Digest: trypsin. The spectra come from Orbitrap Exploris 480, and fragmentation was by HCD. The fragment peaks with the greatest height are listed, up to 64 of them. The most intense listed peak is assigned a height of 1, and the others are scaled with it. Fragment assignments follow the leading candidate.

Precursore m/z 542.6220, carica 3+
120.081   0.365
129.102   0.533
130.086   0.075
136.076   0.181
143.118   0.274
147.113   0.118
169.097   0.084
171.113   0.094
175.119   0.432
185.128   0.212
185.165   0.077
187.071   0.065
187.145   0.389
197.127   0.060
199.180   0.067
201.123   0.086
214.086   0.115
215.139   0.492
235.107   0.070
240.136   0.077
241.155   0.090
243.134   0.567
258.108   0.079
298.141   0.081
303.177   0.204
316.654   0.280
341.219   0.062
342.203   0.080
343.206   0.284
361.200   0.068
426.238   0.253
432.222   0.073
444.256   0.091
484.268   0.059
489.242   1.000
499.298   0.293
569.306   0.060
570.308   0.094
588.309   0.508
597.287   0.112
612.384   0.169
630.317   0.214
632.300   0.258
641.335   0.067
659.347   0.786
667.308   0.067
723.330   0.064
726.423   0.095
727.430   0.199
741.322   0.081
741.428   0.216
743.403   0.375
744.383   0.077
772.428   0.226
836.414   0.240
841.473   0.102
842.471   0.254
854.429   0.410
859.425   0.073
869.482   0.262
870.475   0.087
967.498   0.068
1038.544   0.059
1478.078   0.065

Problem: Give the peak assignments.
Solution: {"175.119": "y1 +R", "303.177": "y3 +GA", "432.222": "y4 +E", "489.242": "y5 +G", "588.309": "y6 +V", "659.347": "y7 +A", "772.428": "y8 +I", "426.238": "b4", "854.429": "b8", "967.498": "b9 +I", "484.268": "b9²⁺", "1038.544": "b10 +A", "569.306": "b11²⁺ +V", "570.308": "y6-H2O", "641.335": "y7-H2O", "240.136": "b2-H2O", "169.097": "b3-H2O²⁺", "298.141": "b6-NH3²⁺", "723.330": "b7-H2O", "836.414": "b8-H2O", "258.108": "internal AEG", "341.219": "internal IAVG", "597.287": "internal PAEGEI"}

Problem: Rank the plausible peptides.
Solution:
1. EKPAEGEIIAVGEGAR - near certain
Probably mixed in: LEVLADTPAR [z=2] - b2 243.134, b3 342.203, y4 444.256, y6 630.317, y7 743.403, y8 842.471